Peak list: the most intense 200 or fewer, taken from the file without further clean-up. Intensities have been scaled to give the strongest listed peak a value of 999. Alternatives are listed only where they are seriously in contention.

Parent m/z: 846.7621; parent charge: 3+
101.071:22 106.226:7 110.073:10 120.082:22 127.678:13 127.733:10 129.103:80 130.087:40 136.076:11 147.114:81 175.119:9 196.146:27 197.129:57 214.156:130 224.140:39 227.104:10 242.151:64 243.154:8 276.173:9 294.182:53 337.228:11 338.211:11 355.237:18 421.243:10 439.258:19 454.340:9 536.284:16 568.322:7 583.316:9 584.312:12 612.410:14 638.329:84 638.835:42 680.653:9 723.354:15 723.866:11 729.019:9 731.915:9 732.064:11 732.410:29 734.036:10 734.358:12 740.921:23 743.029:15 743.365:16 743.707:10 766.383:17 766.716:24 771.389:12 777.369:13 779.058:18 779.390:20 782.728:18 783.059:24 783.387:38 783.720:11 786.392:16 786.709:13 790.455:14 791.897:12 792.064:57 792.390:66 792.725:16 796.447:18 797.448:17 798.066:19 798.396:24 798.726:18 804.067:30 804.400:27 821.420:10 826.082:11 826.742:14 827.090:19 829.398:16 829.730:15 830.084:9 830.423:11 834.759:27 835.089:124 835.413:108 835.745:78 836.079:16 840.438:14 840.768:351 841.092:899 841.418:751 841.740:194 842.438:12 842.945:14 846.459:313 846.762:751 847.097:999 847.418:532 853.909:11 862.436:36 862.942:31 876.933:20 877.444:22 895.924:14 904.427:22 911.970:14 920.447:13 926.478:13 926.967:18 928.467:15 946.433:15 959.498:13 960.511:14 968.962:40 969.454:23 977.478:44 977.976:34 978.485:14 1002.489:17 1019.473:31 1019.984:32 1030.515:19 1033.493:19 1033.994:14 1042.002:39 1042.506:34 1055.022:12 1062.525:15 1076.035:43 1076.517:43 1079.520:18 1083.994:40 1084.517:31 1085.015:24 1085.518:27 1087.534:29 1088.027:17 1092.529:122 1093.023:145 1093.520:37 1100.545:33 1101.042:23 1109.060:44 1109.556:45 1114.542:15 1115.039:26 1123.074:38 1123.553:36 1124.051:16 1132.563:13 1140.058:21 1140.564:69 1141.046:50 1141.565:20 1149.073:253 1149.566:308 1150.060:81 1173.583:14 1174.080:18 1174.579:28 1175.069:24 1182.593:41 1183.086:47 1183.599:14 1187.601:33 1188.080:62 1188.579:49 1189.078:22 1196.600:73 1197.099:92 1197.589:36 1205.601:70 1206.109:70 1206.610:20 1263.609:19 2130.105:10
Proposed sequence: QLLTETEYREYREKYGNAFK
Confidence: near certain, 99%
Modified residues: none
Chemical formula: C114H172N30O36
Monoisotopic mass: 2537.2551 Da
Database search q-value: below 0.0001
Protein match: DNA-directed RNA polymerase subunit beta' (rpoC, A0A1M6LZ86)
Location: 148-167
Assignments:
a1: 101.071
F immonium: 120.082
y1-H2O: 129.103
y1-NH3: 130.087
Y immonium: 136.076
y1: 147.114
a2: 214.156
b2-H2O: 224.140
b2: 242.151
b2 isotope: 243.154
y2-H2O: 276.173
y2: 294.182
b3-H2O: 337.228
b3-NH3: 338.211
b3: 355.237
b4-NH3: 439.258
y5: 536.284
y10++: 638.329
y10++ isotope: 638.835
y18+++: 766.383
y18+++ isotope: 766.716
b12-NH3++: 783.387
b12++: 791.897
prec-H2O+++: 840.768
prec-NH3+++: 841.092
prec+++: 846.762
prec+++ isotope: 847.097
y13-NH3++: 853.909
y13++: 862.436
y13++ isotope: 862.942
b14-NH3++: 911.970
y14++: 926.967
y15-NH3++: 968.962
y15++: 977.478
y15++ isotope: 977.976
y15++ 2nd isotope: 978.485
b16++: 1030.515
y16-NH3++: 1033.493
y16-NH3++ isotope: 1033.994
y16++: 1042.002
y16++ isotope: 1042.506
b17++: 1087.534
b17++ isotope: 1088.027
y17++: 1092.529
y17++ isotope: 1093.023
y17++ 2nd isotope: 1093.520
b18-NH3++: 1114.542
b18-NH3++ isotope: 1115.039
y18-H2O++: 1140.058
y18-NH3++: 1140.564
y18++: 1149.073
y18++ isotope: 1149.566
y18++ 2nd isotope: 1150.060
b19-NH3++: 1188.080
b19-NH3++ isotope: 1188.579
b19-NH3++ 2nd isotope: 1189.078
b19++: 1196.600
b19++ isotope: 1197.099
y19++: 1205.601
y19++ isotope: 1206.109
y19++ 2nd isotope: 1206.610
b10: 1263.609

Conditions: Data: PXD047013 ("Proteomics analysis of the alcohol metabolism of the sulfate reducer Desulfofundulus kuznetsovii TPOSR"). The sample was obtained from Desulfofundulus sp. TPOSR. The sample: strain: TPOSR (DSM 110707); genome: GCF_011393055.1; material: cells; treatment: lactate (20 mM) as electron donor; time: mid-exponential phase. Proteins were digested with trypsin. Instrument used: Orbitrap Exploris 480. Fragmentation used: HCD.